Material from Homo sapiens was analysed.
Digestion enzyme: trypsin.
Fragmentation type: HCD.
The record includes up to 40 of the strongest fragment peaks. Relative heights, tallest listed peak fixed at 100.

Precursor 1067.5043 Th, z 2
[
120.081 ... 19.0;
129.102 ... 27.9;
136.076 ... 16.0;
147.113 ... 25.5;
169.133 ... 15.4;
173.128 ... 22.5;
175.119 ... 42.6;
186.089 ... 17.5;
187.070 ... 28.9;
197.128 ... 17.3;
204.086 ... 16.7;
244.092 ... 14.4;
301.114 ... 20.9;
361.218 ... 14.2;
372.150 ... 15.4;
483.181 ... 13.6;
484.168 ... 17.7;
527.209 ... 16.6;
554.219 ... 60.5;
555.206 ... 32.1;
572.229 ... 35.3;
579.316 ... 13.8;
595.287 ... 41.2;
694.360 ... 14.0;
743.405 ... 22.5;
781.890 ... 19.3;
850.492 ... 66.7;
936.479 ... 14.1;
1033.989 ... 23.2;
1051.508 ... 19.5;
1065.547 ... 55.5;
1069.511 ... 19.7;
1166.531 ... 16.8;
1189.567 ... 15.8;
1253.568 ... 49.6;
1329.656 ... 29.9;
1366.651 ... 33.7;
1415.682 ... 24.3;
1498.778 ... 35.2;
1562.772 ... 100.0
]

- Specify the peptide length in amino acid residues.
  Residue count: 20.

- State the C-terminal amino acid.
  Arginine, symbol R.

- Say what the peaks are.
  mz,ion
175.119,y1
361.218,y3
595.287,y5
694.360,y6
936.479,y8
1051.508,y9
1166.531,y10
1253.568,y11
1366.651,y12
1562.772,y14
781.890,y14²⁺
572.229,b6
1189.567,y11-CH4SO
1498.778,y14-CH4SO
483.181,b5-H2O
484.168,b5-NH3
554.219,b6-H2O
555.206,b6-NH3
169.133,internal PV-CO
186.089,internal NA
187.070,internal GE
197.128,internal PV
244.092,internal EN
301.114,internal GEN
372.150,internal AGEN

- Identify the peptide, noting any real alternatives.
  * EAGENAPVLSDDELVSM(+15.99)SVR: almost certain